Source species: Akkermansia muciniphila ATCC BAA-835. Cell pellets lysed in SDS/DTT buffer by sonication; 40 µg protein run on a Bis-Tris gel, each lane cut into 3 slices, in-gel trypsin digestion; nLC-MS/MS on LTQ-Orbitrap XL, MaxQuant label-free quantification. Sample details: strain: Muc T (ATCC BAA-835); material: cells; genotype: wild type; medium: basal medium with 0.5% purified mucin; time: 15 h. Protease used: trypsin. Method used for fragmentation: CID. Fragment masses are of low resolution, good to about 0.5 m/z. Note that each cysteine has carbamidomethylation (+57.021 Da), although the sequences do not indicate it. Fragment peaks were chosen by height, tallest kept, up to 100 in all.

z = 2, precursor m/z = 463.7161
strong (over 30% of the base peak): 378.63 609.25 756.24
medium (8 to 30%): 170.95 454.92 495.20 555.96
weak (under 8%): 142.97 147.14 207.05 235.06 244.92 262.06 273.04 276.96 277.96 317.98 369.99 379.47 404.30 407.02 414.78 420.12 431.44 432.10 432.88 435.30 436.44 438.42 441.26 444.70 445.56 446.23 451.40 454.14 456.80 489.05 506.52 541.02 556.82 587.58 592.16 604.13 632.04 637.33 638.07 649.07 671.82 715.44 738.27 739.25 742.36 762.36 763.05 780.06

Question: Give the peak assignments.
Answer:
147.14 → y1
277.96 → y2
495.20 → y4
609.25 → y5
756.24 → y6
378.63 → y6^2
170.95 → b2
317.98 → b3
432.10 → b4
780.06 → b7
738.27 → y6-H2O
739.25 → y6-NH3
632.04 → b6-NH3
762.36 → b7-H2O
763.05 → b7-NH3
142.97 → a2
454.92 → prec-H2O^2

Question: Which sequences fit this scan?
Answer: {"GLFNGCMK": 0.99}

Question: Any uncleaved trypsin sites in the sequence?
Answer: Zero missed sites.

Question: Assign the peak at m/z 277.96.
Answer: m/z 277.96 is assigned as y2, that is, the last 2 residues (MK), charge 1+.